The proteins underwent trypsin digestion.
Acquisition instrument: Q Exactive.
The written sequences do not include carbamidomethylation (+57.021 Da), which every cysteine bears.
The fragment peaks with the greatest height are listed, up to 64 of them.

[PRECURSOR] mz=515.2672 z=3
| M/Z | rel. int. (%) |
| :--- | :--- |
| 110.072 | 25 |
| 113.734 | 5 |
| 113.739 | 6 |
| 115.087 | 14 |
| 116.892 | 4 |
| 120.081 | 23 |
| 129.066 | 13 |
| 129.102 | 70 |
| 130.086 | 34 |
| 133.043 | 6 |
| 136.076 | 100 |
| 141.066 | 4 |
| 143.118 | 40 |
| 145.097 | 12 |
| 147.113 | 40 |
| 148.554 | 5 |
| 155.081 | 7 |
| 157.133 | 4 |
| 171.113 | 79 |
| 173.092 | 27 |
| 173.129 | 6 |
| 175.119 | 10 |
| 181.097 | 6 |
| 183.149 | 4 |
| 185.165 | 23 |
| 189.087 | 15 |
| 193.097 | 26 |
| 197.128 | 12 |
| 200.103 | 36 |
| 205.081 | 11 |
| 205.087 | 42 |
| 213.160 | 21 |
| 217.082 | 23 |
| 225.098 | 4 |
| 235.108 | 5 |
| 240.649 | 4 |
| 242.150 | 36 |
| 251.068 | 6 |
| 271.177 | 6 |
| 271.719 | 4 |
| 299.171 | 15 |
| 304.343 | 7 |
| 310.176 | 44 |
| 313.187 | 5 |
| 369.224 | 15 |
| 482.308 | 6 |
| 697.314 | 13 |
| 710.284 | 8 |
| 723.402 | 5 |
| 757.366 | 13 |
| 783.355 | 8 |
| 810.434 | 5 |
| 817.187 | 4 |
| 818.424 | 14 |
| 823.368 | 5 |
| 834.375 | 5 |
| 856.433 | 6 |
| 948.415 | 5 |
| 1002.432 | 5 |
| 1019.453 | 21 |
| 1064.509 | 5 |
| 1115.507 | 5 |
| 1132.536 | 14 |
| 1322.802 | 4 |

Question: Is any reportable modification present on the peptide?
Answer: The answer is no.

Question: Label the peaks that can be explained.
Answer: y1 +K = 147.113 | y2 +Y = 310.176 | y6 = 697.314 | y7 +H = 834.375 | y8 +N = 948.415 | y9 +A = 1019.453 | y10 +L = 1132.536 | b2 +LG = 171.113 | b3 +A = 242.150 | b4 +A = 313.187 | y1-H2O = 129.102 | y1-NH3 = 130.086 | y9-NH3 = 1002.432 | y10-NH3 = 1115.507 | a2 = 143.118 | internal GA = 129.066 | internal VL-CO = 185.165 | internal GAA = 200.103 | internal VL = 213.160 | internal HS = 225.098 | internal LAN = 299.171 | Imm-H = 110.072 | Imm-Y = 136.076

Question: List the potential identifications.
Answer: LGAAVLANHSANDYK (confidence 99%)

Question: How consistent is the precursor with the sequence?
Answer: The error is +0.5 ppm, given a calculated m/z of 515.2670.